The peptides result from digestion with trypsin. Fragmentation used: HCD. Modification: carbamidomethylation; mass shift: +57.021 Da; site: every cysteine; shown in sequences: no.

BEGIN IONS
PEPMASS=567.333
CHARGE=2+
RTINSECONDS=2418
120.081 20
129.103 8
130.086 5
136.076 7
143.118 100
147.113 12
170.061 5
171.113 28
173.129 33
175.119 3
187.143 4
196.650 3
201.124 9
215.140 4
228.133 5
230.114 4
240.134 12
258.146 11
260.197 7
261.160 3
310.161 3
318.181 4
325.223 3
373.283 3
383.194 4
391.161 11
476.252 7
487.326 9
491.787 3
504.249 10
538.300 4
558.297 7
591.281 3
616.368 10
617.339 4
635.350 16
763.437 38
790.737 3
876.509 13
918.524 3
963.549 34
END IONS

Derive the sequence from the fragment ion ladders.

Precursor (2+) at m/z 567.333: neutral mass 1132.651 Da.

The y ladder begins at 19.018 (water plus a proton) and is read from the C-terminus:
y1 147.113: +128.095 = K
y2 260.197: +113.084 = L/I
y3 373.283: +113.086 = L/I
y4 487.326: +114.043 = N
y5 616.368: +129.042 = E
y6 763.437: +147.069 = F
y8 963.549: +200.112 = maybe L/I + S, or T + V; order not shown
Step from the final y ion to the whole peptide (MH+): 170.11 = maybe A + V, or G + L/I; order not shown

Stepping through the b ions from the N-terminus, beginning from a proton (1.007):
b2 171.113: +170.106 = maybe A + V, or G + L/I; order not shown
b3 258.146: +87.033 = S

b 258.146 plus y 763.437 differs from the neutral mass plus two protons by 113.08 = L/I

So far the sequence reads [170.106 Da]SLFENLLK, with masses in place of the unread parts. Leu and Ile weigh the same, so both are written L.

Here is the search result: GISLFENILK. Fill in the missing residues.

GI accounts for the 170.106 gap (calc. 170.106).
Its calculated mass is 1132.649 Da, and the precursor gives 1132.651.

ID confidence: high
Peak annotations: 120.081 immonium F, 129.103 y1-H2O, 130.086 y1-NH3, 143.118 a2, 147.113 y1, 171.113 b2, 173.129 int. IS-CO, 201.124 int. IS, 228.133 int. NI, 240.134 b3-H2O, 258.146 b3, 260.197 y2, 261.160 int. LF, 373.283 y3, 391.161 int. FEN, 487.326 y4, 504.249 int. LFEN, 616.368 y5, 763.437 y6, 963.549 y8